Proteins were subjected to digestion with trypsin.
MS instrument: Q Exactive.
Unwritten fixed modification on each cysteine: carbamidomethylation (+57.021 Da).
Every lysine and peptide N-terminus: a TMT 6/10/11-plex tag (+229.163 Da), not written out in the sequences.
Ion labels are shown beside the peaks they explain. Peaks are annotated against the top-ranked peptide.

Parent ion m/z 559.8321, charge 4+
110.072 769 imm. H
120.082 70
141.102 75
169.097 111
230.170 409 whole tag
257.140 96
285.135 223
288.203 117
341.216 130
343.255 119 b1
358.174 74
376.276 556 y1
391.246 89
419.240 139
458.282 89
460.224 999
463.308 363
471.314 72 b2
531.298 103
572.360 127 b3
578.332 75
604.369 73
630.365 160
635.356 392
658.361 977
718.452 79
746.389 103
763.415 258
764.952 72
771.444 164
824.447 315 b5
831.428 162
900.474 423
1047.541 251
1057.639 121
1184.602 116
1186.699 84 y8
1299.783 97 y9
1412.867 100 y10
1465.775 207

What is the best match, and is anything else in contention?
* LQTHDIIEVPTRLDK (99%)

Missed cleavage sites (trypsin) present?
1; cleavage was missed after R12.

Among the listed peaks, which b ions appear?
b1, b2, b3 and b5.